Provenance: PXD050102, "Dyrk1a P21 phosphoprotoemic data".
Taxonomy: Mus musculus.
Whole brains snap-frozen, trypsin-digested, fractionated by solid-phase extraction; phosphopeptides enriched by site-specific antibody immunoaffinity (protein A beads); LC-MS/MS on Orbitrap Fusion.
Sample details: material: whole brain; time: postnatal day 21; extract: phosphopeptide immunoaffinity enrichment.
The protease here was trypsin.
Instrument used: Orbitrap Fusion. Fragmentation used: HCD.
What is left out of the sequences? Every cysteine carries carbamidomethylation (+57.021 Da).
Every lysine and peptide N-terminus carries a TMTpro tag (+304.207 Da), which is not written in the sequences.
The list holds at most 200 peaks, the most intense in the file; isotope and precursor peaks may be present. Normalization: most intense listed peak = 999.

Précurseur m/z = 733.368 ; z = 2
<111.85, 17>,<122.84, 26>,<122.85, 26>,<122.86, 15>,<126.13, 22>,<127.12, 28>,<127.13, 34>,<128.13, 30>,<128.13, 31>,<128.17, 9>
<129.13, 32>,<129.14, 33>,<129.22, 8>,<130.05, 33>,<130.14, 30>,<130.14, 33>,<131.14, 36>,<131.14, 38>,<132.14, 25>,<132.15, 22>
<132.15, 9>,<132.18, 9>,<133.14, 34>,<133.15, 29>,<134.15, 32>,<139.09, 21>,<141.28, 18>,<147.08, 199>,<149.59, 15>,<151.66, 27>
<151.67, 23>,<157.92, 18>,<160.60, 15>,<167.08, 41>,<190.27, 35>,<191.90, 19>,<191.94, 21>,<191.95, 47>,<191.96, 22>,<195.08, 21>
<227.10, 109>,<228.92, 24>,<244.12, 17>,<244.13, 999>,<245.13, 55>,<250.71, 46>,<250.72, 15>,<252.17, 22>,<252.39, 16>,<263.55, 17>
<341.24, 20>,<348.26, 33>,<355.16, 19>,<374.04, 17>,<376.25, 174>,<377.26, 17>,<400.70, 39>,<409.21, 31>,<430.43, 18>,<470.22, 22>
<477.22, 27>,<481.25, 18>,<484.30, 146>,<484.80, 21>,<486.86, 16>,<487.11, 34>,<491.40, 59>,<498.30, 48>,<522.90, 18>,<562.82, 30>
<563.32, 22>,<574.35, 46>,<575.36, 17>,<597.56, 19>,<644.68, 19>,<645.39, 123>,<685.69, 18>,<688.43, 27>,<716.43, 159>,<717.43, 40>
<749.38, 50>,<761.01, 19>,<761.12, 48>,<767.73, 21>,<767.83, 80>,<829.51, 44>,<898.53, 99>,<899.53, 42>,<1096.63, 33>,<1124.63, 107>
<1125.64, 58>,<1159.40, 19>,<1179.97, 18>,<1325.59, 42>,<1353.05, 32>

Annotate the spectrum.
| m/z | ion |
|---|---|
| 147.08 | y1 |
| 244.13 | y2 |
| 470.22 | y4 |
| 376.25 | b1 |
| 574.35 | b3 |
| 645.39 | b4 |
| 716.43 | b5 |
| 829.51 | b6 |
| 227.10 | y2-NH3 |
| 355.16 | y3-H2O |
| 898.53 | b7-H3PO4 |
| 1124.63 | b9-H3PO4 |
| 348.26 | a1 |
| 688.43 | a5 |
| 126.13 | reporter |
| 127.12 | reporter |
| 127.13 | reporter |
| 128.13 | reporter |
| 128.13 | reporter |
| 129.13 | reporter |
| 129.14 | reporter |
| 130.14 | reporter |
| 130.14 | reporter |
| 131.14 | reporter |
| 131.14 | reporter |
| 132.14 | reporter |
| 132.15 | reporter |
| 132.15 | reporter |
| 133.14 | reporter |
| 133.15 | reporter |
| 134.15 | reporter |
| 245.13 | y2 isotope |
| 377.26 | b1 isotope |
| 575.36 | b3 isotope |
| 717.43 | b5 isotope |
| 1125.64 | b9-H3PO4 isotope |

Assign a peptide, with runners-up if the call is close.
APTAALS[+79.9663]PEPQ - 99%